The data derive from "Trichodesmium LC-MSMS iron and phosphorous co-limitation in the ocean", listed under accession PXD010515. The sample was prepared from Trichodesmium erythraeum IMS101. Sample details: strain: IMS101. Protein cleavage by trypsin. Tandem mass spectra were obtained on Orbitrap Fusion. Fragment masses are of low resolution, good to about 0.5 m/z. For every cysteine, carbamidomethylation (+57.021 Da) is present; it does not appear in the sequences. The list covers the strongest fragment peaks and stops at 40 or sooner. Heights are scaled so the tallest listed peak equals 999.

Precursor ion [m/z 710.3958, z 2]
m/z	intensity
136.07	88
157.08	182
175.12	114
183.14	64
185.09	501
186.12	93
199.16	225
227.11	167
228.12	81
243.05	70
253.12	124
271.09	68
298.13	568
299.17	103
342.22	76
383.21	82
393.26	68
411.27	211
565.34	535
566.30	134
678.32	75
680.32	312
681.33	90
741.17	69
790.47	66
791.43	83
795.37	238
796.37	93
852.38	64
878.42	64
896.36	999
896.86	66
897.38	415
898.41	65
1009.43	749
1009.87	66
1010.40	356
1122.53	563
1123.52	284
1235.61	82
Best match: ALILITDDTAFAR
Reliability: 0.99
Not ruled out: none in contention
Modifications: none | Precursor mass error: +0.1 ppm | Share of listed intensity explained: 69% | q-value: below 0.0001 | Protein: Response regulator receiver protein (Tery_4223, Q10X00) | Protein positions: 2-14 | Organism: Trichodesmium erythraeum | Neutral mass: 1418.777 Da
Interpreted peaks: 896.36 -> y8; 1009.43 -> y9; 298.13 -> b3; 1122.53 -> y10; 565.34 -> y5; 185.09 -> b2; 680.32 -> y6; 1123.52 -> y10 isotope; 795.37 -> y7; 411.27 -> b4; 157.08 -> a2 or y1-18; 566.30 -> y5 isotope; 175.12 -> y1; 796.37 -> y7 isotope; 681.33 -> y6 isotope; 1235.61 -> y11; 383.21 -> a4; 878.42 -> y8-18